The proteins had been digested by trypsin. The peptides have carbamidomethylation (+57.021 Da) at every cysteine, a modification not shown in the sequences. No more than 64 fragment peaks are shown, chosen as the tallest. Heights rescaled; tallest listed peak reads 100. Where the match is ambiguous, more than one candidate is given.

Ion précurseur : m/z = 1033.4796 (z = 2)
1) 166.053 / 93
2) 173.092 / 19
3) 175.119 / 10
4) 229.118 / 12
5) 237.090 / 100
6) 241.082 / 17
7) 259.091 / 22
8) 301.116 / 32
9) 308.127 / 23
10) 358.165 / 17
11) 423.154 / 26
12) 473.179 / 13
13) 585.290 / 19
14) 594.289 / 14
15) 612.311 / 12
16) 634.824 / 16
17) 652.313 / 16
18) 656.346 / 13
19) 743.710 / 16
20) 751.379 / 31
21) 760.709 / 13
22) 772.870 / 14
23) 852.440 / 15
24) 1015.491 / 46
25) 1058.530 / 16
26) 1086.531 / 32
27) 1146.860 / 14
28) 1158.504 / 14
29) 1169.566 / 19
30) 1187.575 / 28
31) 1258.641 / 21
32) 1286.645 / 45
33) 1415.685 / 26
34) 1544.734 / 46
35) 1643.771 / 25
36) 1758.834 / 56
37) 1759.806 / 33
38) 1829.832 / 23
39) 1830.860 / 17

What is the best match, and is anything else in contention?
SRGFGFVTYATVEEVDAAM(ox) (confidence 99%)

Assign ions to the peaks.
mz,ion
166.053,y1
173.092,y2-64
229.118,internal-VE
237.090,y2
241.082,internal-EE-18
259.091,internal-EE
308.127,y3
423.154,y4
585.290,b11-18(2+)
594.289,b11(2+)
634.824,b12-18(2+)
652.313,b6
751.379,b7
772.870,b14(2+)
852.440,b8
1015.491,b9
1058.530,a10
1086.531,b10
1169.566,b11-18
1187.575,b11
1286.645,b12
1415.685,b13
1544.734,b14
1758.834,b16